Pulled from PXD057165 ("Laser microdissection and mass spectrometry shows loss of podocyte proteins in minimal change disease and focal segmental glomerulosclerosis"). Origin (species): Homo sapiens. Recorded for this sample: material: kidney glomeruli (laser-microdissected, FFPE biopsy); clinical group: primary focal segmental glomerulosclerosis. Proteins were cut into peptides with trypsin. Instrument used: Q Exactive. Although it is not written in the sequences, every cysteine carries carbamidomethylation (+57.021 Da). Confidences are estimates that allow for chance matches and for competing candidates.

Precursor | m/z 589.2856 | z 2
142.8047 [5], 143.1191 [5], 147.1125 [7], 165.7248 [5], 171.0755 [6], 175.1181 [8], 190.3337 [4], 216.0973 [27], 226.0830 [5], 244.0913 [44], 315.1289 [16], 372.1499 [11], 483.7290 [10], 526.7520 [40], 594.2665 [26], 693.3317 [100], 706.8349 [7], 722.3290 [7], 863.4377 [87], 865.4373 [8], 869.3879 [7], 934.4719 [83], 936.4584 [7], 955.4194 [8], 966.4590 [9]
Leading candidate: NEAGIVSCTAR 0.99
Modified residues: only the fixed ones; Chemical formula: C46H80N16O18S; Calculated mass: 1176.5557 Da; Mass error: +0.8 ppm; Share of listed intensity explained: 75%; Cleavages seen: 6 of 10; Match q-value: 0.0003; Precursor neutral mass: 1176.557 Da; Order not shown by the fragments: N1-E2, S7-A10
Assignments: [(693.3317, "y6+"), (863.4377, "y8+"), (934.4719, "y9+"), (244.0913, "b2+"), (216.0973, "a2+"), (594.2665, "y5+"), (315.1289, "b3+"), (372.1499, "b4+"), (175.1181, "y1+"), (226.0830, "b2-H2O+")]